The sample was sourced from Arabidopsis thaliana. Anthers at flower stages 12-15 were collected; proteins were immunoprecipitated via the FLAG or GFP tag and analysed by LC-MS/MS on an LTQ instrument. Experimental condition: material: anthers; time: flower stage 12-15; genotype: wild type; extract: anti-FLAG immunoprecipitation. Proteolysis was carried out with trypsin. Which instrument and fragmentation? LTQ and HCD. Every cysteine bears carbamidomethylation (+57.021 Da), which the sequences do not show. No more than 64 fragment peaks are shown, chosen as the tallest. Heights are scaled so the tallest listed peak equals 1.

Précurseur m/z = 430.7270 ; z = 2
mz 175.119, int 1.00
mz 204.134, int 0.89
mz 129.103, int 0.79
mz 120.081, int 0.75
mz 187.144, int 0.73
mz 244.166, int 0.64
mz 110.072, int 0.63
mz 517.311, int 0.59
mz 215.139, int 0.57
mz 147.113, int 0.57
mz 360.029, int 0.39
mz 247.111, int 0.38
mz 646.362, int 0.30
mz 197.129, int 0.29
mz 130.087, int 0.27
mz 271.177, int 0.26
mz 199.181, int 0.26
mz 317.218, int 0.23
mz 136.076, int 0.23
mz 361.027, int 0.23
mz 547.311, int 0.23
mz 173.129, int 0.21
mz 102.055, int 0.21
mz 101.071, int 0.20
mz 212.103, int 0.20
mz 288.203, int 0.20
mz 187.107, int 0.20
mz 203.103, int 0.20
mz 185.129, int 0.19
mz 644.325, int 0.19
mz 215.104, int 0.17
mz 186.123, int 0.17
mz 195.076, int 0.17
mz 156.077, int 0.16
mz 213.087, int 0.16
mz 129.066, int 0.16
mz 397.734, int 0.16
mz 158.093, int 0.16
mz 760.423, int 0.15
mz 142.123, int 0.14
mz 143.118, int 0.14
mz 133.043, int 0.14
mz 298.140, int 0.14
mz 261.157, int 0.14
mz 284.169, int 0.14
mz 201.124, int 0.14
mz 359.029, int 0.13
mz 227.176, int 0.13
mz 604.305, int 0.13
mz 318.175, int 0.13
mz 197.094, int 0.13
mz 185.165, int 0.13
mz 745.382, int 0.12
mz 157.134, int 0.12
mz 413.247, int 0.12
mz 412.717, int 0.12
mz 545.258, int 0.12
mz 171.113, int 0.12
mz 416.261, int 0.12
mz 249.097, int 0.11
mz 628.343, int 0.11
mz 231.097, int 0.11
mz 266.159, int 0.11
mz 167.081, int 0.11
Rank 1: (+42.01)-ATETQIR
Assignment confidence: 0.99
Mods: acetylation on the N-terminus
Formula: C35H61N11O14
Calculated mass: 859.4399 Da
Share of listed intensity explained: 22%
Backbone bonds with an ion: 5 of 6
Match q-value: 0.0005
Peaks accounted for:
101.071  imm(Q)
102.055  imm(E)
158.093  y1-17
175.119  y1
187.107  a2
197.094  b2-18
215.104  b2
271.177  y2-17
288.203  y2
416.261  y3
517.311  y4
628.343  y5-18
646.362  y5